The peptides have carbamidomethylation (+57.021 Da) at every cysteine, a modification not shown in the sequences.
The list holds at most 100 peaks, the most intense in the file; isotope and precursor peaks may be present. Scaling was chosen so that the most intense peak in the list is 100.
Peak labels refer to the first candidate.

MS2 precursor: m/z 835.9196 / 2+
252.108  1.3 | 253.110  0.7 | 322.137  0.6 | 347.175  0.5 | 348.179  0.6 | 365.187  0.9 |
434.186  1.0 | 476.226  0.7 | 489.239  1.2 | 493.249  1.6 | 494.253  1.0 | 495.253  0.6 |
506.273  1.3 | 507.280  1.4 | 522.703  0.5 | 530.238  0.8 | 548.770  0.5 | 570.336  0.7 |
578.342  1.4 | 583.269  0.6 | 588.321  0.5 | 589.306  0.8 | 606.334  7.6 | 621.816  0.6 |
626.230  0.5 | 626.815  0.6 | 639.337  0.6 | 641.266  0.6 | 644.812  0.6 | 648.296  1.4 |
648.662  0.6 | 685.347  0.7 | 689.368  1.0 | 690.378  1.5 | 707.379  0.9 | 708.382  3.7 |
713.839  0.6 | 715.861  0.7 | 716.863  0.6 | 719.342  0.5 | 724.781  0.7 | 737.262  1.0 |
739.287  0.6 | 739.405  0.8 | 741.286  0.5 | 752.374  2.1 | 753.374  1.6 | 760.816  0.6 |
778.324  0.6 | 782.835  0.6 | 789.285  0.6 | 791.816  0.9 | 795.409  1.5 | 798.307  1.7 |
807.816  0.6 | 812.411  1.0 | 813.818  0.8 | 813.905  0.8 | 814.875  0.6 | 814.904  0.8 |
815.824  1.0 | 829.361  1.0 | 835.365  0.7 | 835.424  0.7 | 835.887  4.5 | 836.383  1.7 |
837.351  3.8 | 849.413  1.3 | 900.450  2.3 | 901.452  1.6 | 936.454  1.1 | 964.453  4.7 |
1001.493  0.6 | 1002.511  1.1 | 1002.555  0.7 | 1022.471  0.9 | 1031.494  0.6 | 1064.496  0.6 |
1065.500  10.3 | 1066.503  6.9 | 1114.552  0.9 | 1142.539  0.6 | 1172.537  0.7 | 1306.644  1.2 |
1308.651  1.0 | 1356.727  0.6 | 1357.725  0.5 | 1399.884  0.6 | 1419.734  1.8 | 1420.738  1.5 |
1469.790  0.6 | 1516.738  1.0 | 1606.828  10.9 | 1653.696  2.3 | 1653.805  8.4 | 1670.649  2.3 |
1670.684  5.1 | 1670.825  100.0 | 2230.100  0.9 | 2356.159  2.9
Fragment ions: {"1670.825": "p", "1065.500": "y(9)", "606.334": "b(5)", "1066.503": "y(9) 13C", "964.453": "y(8)", "900.450": "y(8)-64", "752.374": "y(6)", "1419.734": "y(12)", "901.452": "y(8)-64 13C", "493.249": "b(4)", "753.374": "y(6) 13C", "1420.738": "y(12) 13C", "578.342": "a(5)", "506.273": "y(4)", "252.108": "b(2)", "489.239": "y(4)-17", "1306.644": "y(11)", "1516.738": "y(13)-17", "494.253": "b(4) 13C", "689.368": "b(6)-18", "707.379": "b(6)", "589.306": "b(5)-17", "476.226": "b(4)-17", "495.253": "b(4) 13C2", "588.321": "b(5)-18"}
Best hit: HNLQITPDM[Oxidation]VPSFR
Confidence: secure
PTMs: oxidation on M9
Molecular formula: C73H115N21O22S
Theoretical neutral mass: 1669.8246 Da
Precursor mass error: +0.0 ppm
Bond coverage: 7 of 13
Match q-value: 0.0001
Source protein: Complement C4B (Chido/Rodgers blood group) (c4b, A0A8D0CMF4)
Location: 511-524
Observed mass: 1669.825 Da
Residues the ladder does not order: H1-N2, P7-D8, M9-V10, P11-R14

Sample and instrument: Protease for the digest: trypsin. Source instrument: timsTOF Pro.